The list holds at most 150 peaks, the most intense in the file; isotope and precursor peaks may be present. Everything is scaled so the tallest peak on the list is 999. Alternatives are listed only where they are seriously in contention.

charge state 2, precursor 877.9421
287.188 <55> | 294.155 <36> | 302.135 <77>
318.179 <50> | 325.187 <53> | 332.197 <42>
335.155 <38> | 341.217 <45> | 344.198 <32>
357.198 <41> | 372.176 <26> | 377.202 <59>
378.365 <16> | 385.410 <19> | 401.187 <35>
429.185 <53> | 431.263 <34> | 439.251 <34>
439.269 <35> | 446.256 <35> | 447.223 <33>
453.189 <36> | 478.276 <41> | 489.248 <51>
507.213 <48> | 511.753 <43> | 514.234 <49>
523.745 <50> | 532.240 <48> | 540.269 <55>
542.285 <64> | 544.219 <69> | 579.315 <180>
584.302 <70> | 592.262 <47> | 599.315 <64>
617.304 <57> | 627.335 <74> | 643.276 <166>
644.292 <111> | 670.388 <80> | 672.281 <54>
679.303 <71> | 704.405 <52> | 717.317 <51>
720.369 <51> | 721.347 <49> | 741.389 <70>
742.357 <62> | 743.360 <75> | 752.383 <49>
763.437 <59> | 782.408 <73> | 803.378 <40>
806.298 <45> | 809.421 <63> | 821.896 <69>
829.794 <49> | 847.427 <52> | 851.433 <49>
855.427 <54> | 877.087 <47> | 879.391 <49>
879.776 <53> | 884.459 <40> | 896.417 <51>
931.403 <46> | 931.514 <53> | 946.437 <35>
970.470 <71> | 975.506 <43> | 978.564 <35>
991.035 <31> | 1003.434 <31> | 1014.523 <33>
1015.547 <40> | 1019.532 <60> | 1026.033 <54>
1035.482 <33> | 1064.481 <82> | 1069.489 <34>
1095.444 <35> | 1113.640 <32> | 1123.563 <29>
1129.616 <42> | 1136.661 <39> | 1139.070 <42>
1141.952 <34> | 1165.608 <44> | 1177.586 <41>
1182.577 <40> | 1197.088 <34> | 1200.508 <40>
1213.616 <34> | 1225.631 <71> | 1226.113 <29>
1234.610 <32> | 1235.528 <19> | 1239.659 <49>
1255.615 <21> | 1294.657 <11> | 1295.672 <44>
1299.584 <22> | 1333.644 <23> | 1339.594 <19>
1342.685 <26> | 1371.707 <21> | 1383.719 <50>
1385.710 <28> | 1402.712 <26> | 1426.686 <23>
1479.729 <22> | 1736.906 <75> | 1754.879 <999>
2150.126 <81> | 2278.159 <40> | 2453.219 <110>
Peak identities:
y5 579.315
y7 +AI 763.437
y13 1383.719
y15^2 +YA 809.421
b4 429.185
b5 +D 544.219
b6 +V 643.276
b7 +V 742.357
b10^2 +YSA 532.240
b12^2 +IG 617.304
prec 1754.879
Rank 1: HYAGDVVYSAIGFIDK
How sure: probable
PTMs: none
Formula: C82H119N19O24
Precursor mass error: +1.2 ppm
Share of listed intensity explained: 27%
Cleavages seen: 10 of 15
Source protein: Unconventional myosin-Id (Myo1d, Q5SYD0)
Position in protein: 507-522
Organism: Mus musculus
Neutral mass: 1753.870 Da
Residues the ladder does not order: Y2-A3, Y8-S9, F13-K16

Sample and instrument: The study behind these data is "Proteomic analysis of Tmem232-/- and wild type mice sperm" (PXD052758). The sample comes from Mus musculus. Sample details: material: sperm from caudal epididymis; time: 8 weeks old; multiplexed genotypes: Tmem232 knockout and wild type. The proteins had been digested by trypsin. Instrument: timsTOF Pro. The software merged each recognised isotope cluster into one peak at charge 1.